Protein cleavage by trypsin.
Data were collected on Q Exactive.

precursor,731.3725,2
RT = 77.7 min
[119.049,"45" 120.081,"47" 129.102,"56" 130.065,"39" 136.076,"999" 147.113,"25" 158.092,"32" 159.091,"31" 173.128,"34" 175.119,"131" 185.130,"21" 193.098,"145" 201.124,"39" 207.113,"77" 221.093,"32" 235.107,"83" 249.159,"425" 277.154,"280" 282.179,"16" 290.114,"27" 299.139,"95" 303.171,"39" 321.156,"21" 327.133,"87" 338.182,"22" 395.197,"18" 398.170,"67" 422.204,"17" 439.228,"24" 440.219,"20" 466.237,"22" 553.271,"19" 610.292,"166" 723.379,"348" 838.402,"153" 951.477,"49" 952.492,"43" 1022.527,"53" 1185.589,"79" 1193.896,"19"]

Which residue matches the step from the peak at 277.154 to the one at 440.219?
They sit 163.065 apart, and that matches tyrosine (Y) (residue mass 163.063).

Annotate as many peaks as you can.
136.076 imm. Y; 249.159 a2; 723.379 y6; 277.154 b2; 610.292 y5; 838.402 y7; 175.119 y1; 299.139 int(YY-CO); 327.133 int(YY); 235.107 int(YA); 1185.589 y10; 207.113 int(YA-CO); 398.170 int(YYA); 1022.527 y9; 951.477 y8; 158.092 y1-NH3; 439.228 y3; 338.182 y2; 321.156 y2-NH3; 185.130 int(AL); 440.219 b3; 553.271 y4; 422.204 b3-H2O

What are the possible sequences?
IYYALDLGNTYR 0.99